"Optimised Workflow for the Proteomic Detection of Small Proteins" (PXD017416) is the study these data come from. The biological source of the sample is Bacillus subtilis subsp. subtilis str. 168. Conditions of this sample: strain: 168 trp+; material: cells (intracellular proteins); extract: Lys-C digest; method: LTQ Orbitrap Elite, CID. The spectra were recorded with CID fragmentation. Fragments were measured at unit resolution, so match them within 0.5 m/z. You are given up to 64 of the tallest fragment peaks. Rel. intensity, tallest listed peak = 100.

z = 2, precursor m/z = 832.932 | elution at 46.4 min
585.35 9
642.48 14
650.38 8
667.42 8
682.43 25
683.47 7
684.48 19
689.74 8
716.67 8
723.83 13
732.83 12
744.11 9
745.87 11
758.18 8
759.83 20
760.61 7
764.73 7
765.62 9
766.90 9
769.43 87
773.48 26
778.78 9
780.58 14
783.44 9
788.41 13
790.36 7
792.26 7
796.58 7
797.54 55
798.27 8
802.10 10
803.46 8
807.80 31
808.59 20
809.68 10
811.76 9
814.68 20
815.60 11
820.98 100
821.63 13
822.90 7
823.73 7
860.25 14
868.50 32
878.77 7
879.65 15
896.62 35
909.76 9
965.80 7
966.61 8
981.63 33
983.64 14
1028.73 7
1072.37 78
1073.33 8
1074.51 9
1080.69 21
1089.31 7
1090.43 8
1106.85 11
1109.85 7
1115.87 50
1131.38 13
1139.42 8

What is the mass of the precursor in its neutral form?
M = (m/z − 1.00728) × 2 = 1663.849 Da.

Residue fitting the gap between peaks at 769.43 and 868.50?
The step is 99.07; valine (V) has residue mass 99.07 and matches it.

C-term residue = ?
The residue is threonine (T).

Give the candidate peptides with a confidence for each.
1. NLEDIVIVSPDHGGVT [99%]

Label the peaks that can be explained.
  769.43 y8+
  797.54 b7+
  896.62 b8+
  981.63 y10+
  868.50 y9+
  682.43 y7+
  1080.69 y11+ or b10+
  684.48 b6+
  983.64 b9+
  780.58 b7-NH3+
  585.35 y6+ or b5+
  667.42 b6-NH3+
  966.61 b9-NH3+
  683.47 y7+ isotope

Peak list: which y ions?
y7, y8, y9 and y10.

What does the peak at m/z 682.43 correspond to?
Identity of m/z 682.43: y7+ - the last 7 residues (PDHGGVT), charge 1+.

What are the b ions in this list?
b6, b7, b8 and b9.